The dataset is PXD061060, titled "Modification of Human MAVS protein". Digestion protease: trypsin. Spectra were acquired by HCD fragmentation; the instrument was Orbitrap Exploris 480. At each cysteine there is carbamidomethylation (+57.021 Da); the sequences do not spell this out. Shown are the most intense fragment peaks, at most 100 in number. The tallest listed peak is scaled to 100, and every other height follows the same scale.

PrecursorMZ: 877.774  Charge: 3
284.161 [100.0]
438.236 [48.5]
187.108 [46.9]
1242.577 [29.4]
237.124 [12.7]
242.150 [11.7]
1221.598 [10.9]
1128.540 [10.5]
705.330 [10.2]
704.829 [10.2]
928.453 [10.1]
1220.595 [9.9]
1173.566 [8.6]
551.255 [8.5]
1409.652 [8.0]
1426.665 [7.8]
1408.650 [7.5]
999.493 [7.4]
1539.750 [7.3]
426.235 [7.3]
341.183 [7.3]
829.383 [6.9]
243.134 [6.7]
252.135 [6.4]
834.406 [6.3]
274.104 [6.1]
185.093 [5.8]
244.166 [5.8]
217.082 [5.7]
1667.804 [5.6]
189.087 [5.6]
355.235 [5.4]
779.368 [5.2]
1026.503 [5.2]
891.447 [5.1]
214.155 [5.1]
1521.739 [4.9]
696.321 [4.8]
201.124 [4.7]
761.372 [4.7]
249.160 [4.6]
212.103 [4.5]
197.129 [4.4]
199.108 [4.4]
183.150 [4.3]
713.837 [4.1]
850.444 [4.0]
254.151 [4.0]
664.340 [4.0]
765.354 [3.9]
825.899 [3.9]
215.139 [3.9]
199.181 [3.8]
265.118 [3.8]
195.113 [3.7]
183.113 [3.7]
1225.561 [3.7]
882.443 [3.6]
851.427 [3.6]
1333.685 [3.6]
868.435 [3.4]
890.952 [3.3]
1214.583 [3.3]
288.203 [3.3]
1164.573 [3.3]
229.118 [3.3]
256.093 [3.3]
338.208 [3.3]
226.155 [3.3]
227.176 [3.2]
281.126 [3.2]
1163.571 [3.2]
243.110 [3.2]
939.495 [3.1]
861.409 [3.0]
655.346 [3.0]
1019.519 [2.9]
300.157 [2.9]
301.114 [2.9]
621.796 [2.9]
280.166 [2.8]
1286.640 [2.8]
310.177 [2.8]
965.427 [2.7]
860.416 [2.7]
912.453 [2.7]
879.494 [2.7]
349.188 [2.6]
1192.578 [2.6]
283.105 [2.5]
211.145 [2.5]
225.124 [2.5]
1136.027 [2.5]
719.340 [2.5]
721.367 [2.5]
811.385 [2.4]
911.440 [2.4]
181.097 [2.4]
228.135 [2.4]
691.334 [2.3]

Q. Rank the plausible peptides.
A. SEGTFGIHVAENPSIQLLEGNPGPPA
ID confidence: firm
Alternative assignments: nothing close

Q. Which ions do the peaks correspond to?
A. 183.113 -> int SI-H2O; 185.093 -> int PS; 187.108 -> y2; 189.087 -> a2; 195.113 -> int PP; 199.181 -> int LL-CO; 201.124 -> int SI; 212.103 -> int NP; 214.155 -> int IQ-CO; 215.139 -> int LE-CO; 217.082 -> b2; 225.124 -> int LE-H2O; 227.176 -> int LL; 242.150 -> int IQ; 243.134 -> int LE; 252.135 -> int PGP; 256.093 -> b3-H2O; 274.104 -> b3; 283.105 -> int EGN-H2O; 284.161 -> y3; 300.157 -> int VAE; 301.114 -> int EGN; 341.183 -> y4; 349.188 -> int PGPP; 355.235 -> int IQL; 426.235 -> int PSIQ; 438.236 -> y5; 621.796 -> b12++; 704.829 -> b14-H2O++; 705.330 -> b14-H2O++ 13C; 713.837 -> b14++; 761.372 -> b15-H2O++; 825.899 -> b16-NH3++; 829.383 -> b8; 834.406 -> b16++; 851.427 -> y9; 882.443 -> b17-NH3++; 890.952 -> b17++; 891.447 -> b17++ 13C; 928.453 -> b9; 999.493 -> b10; 1128.540 -> b11; 1214.583 -> a12; 1225.561 -> b12-NH3; 1242.577 -> b12; 1408.650 -> b14-H2O; 1409.652 -> b14-H2O 13C; 1426.665 -> b14; 1521.739 -> b15-H2O; 1539.750 -> b15; 1667.804 -> b16

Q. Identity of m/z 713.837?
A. The peak at m/z 713.837 is the ion b14++, which here means the first 14 residues (SEGTFGIHVAENPS), charge 2+.

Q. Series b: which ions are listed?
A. b2, b3, b8, b9, b10, b11, b12, b14, b15, b16 and b17.